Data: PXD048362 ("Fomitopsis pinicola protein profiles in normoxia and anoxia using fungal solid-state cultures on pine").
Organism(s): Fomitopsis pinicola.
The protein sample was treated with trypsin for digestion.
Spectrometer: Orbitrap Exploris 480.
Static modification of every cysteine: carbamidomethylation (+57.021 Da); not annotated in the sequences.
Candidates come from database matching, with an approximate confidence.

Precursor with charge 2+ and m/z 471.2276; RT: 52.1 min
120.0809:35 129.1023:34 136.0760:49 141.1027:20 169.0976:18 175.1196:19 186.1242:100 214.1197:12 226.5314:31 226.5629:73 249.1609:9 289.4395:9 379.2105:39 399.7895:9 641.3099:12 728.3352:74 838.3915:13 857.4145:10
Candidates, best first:
1) NVSFDFGR | almost certain, 99%
Mods: none | Molecular formula: C42H60N12O13 | Bond coverage: 4 of 7 | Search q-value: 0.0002 | Source protein: Uncharacterized protein (FOMPIDRAFT_1164416, S8FLH8) | Residues: 367-374 | Neutral mass: 940.441 Da
Peaks accounted for:
186.1242 a2
728.3352 y6
379.2105 y3
120.0809 imm(F)
175.1196 y1
641.3099 y5
214.1197 b2